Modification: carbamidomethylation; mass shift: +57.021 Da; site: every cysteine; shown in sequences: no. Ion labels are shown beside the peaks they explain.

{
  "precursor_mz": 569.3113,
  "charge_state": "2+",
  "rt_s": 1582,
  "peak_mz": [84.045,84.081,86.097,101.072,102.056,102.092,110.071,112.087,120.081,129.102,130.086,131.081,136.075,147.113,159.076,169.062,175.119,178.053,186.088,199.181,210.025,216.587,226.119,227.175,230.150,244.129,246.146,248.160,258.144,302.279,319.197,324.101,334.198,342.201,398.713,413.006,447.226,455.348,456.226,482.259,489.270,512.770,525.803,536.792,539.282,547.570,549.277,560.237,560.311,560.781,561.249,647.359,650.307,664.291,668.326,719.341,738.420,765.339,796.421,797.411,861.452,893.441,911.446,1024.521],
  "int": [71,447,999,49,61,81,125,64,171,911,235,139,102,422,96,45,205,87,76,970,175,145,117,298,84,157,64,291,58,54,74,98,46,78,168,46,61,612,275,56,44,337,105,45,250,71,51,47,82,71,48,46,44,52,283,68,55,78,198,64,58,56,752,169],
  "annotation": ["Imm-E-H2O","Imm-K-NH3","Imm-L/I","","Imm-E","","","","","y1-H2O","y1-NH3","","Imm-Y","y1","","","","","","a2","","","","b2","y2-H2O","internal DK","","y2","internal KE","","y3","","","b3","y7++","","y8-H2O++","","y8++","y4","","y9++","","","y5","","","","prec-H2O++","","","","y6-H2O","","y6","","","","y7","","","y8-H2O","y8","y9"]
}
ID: LLDKEGYATK (secure)
Formula: C51H84N12O17
Precursor error: +0.3 ppm
Intensity explained: 70%
Bond coverage: 9 of 9
Protein: NAD(P)-binding domain-containing protein (Esi_0023_0146, D8LIZ7)
Protein positions: 87-96
Observed mass: 1136.608 Da
Stretches of unproven order: none

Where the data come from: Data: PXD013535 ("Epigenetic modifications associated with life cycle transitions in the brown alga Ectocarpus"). Sample from Ectocarpus siliculosus. Sample conditions: strain: Ec32; material: histones from isolated nuclei; extract: acid-extracted histones, SDS-PAGE gel band, protease digest. The peptides come from proteins digested with trypsin. These are HCD spectra acquired on Q Exactive HF-X.